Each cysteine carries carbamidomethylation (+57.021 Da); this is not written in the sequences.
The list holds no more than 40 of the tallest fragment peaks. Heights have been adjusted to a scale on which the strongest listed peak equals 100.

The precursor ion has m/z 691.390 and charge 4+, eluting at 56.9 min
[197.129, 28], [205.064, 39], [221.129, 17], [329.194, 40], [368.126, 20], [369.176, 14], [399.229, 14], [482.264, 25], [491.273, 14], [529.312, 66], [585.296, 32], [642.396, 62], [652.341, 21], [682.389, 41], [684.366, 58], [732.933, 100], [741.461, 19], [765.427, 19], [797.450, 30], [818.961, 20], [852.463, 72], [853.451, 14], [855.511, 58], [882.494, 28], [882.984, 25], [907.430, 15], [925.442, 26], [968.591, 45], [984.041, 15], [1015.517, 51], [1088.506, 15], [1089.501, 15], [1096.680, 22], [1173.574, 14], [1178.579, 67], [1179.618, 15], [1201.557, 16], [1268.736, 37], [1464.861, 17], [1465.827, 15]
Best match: VPTVDVSVVDLTVRLEKAATYDEIK selected as M+2
Reliability: weak
Next best: n/a
Precursor neutral mass: 2761.531 Da (M+2 peak)
Annotated peaks: 197.129: b2+, 797.450: b8+, 818.961: y14++

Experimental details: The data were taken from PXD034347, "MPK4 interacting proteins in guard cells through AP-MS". The sample comes from Arabidopsis thaliana. The sample: treatment: bait: anti-FLAG immunoprecipitation; extract: anti-FLAG immunoprecipitate. The protease here was trypsin. Instrument: Q Exactive, HCD.